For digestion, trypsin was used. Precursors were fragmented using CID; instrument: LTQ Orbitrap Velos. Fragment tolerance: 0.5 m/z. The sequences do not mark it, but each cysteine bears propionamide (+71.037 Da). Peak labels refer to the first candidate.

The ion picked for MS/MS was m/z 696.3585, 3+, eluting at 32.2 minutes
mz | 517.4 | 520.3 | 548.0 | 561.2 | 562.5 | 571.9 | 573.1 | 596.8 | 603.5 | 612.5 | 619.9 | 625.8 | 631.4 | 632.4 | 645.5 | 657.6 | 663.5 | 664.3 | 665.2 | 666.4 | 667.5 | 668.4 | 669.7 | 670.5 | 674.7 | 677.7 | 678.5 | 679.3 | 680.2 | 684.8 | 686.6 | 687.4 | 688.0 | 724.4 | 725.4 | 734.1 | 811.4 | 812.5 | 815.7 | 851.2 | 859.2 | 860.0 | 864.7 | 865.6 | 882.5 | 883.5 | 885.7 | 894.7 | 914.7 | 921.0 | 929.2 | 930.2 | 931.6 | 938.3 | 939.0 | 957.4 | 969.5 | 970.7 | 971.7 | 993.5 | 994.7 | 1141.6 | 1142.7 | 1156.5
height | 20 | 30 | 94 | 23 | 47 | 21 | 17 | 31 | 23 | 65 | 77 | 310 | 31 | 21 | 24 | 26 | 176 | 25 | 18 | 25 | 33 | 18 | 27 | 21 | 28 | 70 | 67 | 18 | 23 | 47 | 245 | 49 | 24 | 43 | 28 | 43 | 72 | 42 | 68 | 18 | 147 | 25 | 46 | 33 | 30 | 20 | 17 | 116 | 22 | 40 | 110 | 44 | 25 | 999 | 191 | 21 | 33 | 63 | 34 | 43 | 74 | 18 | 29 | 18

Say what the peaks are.
y17++	938.3
y17+++	625.8
y18+++	663.5
y15++	859.2
y16++	894.7
y17-H2O++	929.2
y10++	548.0
b9+	993.5
y9+	931.6
y6+	645.5
b10+	1156.5

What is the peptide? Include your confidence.
VLSASYKDEYGNDKASVLK
Est. probability: 0.99
Also possible: none in contention

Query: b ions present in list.
b9 and b10.

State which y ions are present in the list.
y6, y9, y10, y15, y16, y17 and y18.

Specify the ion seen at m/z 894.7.
Assignment for m/z 894.7: y16++, i.e. the last 16 residues (ASYKDEYGNDKASVLK), charge 2+.

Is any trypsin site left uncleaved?
2 altogether: after K7 and K14.